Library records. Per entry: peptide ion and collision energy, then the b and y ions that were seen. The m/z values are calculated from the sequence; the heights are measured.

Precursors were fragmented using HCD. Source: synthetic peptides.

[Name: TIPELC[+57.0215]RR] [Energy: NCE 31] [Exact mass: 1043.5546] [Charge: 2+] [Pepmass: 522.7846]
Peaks
175.119;7 <y1>,
215.139;7 <b2>,
302.671;8 <y4 2+>,
331.220;1 <y2>,
367.192;1 <y5 2+>,
415.719;100 <y6 2+>,
441.234;14 <b4>,
472.261;4 <y7 2+>,
491.251;1 <y3>,
604.335;1 <y4>,
733.377;1 <y5>,
830.430;17 <y6>,
870.450;3 <b7>

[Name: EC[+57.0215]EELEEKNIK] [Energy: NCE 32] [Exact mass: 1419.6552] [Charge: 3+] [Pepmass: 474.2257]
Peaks
147.113;82 <y1>,
251.671;5 <y4 2+>,
260.197;22 <y2>,
290.081;28 <b2>,
316.192;14 <y5 2+>,
374.240;46 <y3>,
380.714;21 <y6 2+>,
419.123;18 <b3>,
437.256;100 <y7 2+>,
501.777;49 <y8 2+>,
502.335;41 <y4>,
548.166;5 <b4>,
566.298;67 <y9 2+>,
631.377;77 <y5>,
646.314;20 <y10 2+>,
661.250;2 <b5>,
760.420;70 <y6>,
873.504;31 <y7>,
1002.547;9 <y8>,
1131.589;1 <y9>,
1161.473;1 <b9>

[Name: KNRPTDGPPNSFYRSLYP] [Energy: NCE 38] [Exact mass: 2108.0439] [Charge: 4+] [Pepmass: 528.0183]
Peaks
116.071;100 <y1>,
279.134;8 <y2>,
299.177;3 <b5 2+>,
356.690;5 <b6 2+>,
385.201;12 <b7 2+>,
399.246;5 <b3>,
433.728;21 <b8 2+>,
482.254;4 <b9 2+>,
544.274;9 <b14 3+>,
573.285;7 <b15 3+>,
712.374;18 <b6>,
769.395;17 <b7>,
798.414;10 <y6>,
859.424;7 <b15 2+>,
915.966;5 <b16 2+>

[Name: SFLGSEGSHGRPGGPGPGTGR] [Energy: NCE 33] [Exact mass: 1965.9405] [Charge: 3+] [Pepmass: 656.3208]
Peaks
175.119;6 <y1>,
235.108;30 <b2>,
348.192;5 <b3>,
426.720;2 <y10 2+>,
487.262;3 <y5>,
533.281;10 <y12 2+>,
558.265;3 <b11 2+>,
601.810;12 <y13 2+>,
635.302;4 <b13 2+>,
641.337;3 <y7>,
645.327;9 <y14 2+>,
673.837;36 <y15 2+>,
698.358;2 <y8>,
738.359;19 <y16 2+>,
781.875;22 <y17 2+>,
810.385;100 <y18 2+>,
852.432;6 <y10>,
866.927;52 <y19 2+>

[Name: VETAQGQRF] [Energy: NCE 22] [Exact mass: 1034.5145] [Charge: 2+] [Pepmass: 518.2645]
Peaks
166.086;4 <y1>,
229.118;69 <b2>,
318.167;5 <y5 2+>,
322.187;8 <y2>,
330.166;16 <b3>,
401.203;8 <b4>,
404.209;27 <y7 2+>,
435.725;11 <b8 2+>,
450.246;5 <y3>,
468.730;7 <y8 2+>,
507.267;38 <y4>,
529.262;9 <b5>,
635.326;33 <y5>,
706.363;25 <y6>,
714.342;2 <b7>,
807.411;100 <y7>,
936.453;12 <y8>